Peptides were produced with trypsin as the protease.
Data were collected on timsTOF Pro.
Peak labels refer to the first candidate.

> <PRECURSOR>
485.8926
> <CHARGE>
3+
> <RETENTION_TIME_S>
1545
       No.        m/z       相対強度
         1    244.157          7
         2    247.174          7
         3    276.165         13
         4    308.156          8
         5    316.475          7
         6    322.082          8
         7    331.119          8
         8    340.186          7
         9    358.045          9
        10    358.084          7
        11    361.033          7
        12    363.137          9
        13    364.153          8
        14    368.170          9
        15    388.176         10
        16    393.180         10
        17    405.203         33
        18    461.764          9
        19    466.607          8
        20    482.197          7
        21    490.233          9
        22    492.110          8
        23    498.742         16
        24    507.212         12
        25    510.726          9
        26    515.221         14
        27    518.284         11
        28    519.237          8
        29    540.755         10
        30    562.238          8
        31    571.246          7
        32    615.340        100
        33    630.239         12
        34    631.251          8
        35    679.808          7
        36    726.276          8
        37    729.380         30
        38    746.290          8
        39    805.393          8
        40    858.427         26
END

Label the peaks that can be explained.
y2+: 276.165
int PLE: 340.186
b6++: 364.153
y3-NH3+: 388.176
y3+: 405.203
int THEN: 482.197
int FTHE: 515.221
y4+: 518.284
y5+: 615.340
y11++: 679.808
y6+: 729.380
y7+: 858.427

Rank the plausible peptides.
{"PDFTHENPLETR": "very strong"}

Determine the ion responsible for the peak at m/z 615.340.
m/z 615.340: y5+, the last 5 residues (PLETR), charge 1+.

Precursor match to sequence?
-15.8 ppm, based on a calculated m/z of 485.9003.

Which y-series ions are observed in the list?
y2, y3, y4, y5, y6, y7 and y11.

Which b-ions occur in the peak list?
b6.